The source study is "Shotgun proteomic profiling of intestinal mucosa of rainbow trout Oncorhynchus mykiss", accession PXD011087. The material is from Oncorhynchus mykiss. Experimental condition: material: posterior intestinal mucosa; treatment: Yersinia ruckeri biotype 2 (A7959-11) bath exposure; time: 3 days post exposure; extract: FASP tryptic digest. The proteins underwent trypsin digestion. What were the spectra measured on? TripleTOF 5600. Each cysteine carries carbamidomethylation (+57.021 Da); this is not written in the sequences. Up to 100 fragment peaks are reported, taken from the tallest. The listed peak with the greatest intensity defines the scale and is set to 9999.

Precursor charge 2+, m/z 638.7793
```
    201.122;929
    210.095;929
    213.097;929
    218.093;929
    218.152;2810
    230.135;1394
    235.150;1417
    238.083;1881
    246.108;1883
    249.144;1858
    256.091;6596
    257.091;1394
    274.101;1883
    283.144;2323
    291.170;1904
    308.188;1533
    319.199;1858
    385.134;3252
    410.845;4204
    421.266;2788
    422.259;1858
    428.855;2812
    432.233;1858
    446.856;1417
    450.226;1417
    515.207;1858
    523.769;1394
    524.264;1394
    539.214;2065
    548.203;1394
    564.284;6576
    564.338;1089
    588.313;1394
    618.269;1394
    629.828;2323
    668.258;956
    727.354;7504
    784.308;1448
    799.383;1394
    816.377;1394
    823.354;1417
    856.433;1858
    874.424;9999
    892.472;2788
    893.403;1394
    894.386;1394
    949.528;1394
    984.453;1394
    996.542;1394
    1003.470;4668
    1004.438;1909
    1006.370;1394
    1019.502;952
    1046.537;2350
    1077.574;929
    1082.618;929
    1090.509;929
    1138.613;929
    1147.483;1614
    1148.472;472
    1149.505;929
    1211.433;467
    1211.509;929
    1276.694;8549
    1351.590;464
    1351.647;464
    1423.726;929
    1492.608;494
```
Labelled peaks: 201.122 (y2-NH3), 218.152 (y2), 246.108 (a3), 256.091 (b3-H2O), 274.101 (b3), 319.199 (y3), 385.134 (b4-H2O), 432.233 (y4-H2O), 564.284 (y5), 727.354 (y6), 874.424 (y7), 1003.470 (y8), 1090.509 (y9)
Putative peptide: [Acetyl]-SGSEFYNMTAK
Conf.: very strong, 99%
Alternative assignments: nothing close
Modified residues: acetylation on the N-terminus
Molecular formula: C55H81N13O20S
Calculated monoisotopic mass: 1275.5442 Da
Precursor mass error: -0.1 ppm
Explained intensity: 37%
Bonds covered: 7 of 10